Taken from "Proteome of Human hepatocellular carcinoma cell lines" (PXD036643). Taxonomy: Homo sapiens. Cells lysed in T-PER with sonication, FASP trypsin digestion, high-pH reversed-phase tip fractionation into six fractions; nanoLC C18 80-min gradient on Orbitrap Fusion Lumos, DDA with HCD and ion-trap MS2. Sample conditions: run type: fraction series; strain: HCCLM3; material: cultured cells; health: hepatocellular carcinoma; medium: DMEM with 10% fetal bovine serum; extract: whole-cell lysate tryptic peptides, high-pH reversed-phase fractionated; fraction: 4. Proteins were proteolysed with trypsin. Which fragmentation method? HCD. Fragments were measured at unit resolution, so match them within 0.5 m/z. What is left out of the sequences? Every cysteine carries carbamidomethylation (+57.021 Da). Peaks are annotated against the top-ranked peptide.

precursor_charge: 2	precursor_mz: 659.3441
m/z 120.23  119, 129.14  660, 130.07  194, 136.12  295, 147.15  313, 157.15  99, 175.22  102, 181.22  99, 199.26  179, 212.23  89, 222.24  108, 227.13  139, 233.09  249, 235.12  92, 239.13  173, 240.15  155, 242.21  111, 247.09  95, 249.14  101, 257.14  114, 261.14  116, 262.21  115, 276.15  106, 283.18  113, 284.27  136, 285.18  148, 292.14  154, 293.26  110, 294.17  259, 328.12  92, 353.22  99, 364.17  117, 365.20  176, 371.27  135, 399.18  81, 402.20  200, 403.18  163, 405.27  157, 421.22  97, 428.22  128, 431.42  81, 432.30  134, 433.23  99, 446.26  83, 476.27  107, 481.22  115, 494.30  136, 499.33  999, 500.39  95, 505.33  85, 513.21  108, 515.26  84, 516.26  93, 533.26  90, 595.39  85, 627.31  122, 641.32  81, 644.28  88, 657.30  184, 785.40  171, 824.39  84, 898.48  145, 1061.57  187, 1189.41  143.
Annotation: imm. F = 120.23, y1-H2O = 129.14, imm. Y = 136.12, y1 = 147.15, b2-H2O = 239.13, b2 = 257.14, y2-H2O = 276.15, y2 = 294.17, y3 = 365.20, b3-H2O = 402.20, y4-H2O = 476.27, y4 = 494.30, a4 = 505.33, b4-H2O = 515.26, b4-NH3 = 516.26, b4 = 533.26, y9++ = 595.39, b5-NH3 = 644.28, y5 = 657.30, y6 = 785.40, b6 = 824.39, y7 = 898.48, y8 = 1061.57
Putative peptide: KQYIQYEAFK (confidence 99%)
Mods: none
Formula: C63H92N14O17
Calculated monoisotopic mass: 1316.6765 Da
Error: -2.2 ppm
Intensity explained: 40%
Bond coverage: 9 of 9
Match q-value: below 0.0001
Taxon: Homo sapiens
Observed mass: 1316.674 Da
Residues the ladder does not order: none